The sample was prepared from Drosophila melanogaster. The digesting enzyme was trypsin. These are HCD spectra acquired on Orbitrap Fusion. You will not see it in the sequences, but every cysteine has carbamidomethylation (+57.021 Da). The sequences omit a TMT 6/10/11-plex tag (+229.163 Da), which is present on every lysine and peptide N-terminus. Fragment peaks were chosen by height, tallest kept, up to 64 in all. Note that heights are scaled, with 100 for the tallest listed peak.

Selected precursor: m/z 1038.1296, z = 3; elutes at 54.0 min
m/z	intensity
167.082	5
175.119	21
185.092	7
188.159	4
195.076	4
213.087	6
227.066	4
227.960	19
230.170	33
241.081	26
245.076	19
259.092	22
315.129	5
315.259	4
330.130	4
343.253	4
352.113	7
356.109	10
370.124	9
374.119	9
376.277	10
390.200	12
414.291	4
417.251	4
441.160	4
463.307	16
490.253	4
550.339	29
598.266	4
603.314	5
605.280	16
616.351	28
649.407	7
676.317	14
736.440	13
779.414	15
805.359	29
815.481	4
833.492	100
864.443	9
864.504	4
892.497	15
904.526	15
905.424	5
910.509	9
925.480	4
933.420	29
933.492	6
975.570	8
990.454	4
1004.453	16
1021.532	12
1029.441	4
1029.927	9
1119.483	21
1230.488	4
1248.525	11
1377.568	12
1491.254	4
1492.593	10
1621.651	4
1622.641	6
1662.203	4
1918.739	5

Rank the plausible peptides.
MEDAEQADEEDEEEEEAAPSVSSK
Conf.: very strong, 99%

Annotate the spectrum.
y6 = 833.492; tag ion = 230.170; y3 = 550.339; b5 = 805.359; b6 = 933.420; EE-H2O internal = 241.081; EE internal = 259.092; b8 = 1119.483; ED internal = 245.076; b3 = 605.280; b7 = 1004.453; y2 = 463.307; y7 = 904.526; b4 = 676.317; y5 = 736.440; b10 = 1377.568; b9 = 1248.525; y1 = 376.277; DEE-H2O internal = 356.109; b11 = 1492.593; DEE internal = 374.119; y8 = 975.570; y4 = 649.407; PS internal = 185.092; b12 iso1 = 1622.641; PS-H2O internal = 167.082; a6 = 905.424; QAD internal = 315.129; EEA internal = 330.130; b2 = 490.253; y6-H2O = 815.481; ED-H2O internal = 227.066; y6(2+) = 417.251; b12 = 1621.651